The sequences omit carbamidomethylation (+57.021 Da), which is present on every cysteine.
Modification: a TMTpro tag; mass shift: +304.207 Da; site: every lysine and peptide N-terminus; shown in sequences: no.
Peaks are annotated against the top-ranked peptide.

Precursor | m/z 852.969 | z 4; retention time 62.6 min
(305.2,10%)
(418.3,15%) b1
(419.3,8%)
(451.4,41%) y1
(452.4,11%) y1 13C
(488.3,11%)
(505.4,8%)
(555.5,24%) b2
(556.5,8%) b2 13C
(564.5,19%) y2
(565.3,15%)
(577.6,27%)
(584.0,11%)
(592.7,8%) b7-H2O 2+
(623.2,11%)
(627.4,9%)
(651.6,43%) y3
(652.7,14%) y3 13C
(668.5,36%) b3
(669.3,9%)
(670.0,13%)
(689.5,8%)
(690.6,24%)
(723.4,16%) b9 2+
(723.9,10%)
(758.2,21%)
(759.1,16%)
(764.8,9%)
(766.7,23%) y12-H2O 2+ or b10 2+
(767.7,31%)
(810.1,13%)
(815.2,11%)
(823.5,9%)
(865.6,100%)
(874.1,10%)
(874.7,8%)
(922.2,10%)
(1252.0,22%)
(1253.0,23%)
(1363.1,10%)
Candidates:
  LHIPWSYEDSLTIAQVPSSTDISLK (high, 99%)
Theoretical neutral mass: 3407.8474 Da; Backbone bonds with an ion: 7 of 24; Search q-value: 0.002; Protein: GPI inositol-deacylase (Pgap1, Q3UUQ7); Location: 526-550; Observed mass: 3407.847 Da; Residues the ladder does not order: P4-D9, S10-I22

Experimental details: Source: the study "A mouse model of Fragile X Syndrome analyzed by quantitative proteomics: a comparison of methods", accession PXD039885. This sample is of Mus musculus origin. Sample conditions: material: cerebellum; tmt mix: wild type and Fmr1 knockout. Protease: trypsin. Instrument used: Orbitrap Eclipse. Fragmentation used: HCD. MS2 resolution: low (0.5 m/z tolerance).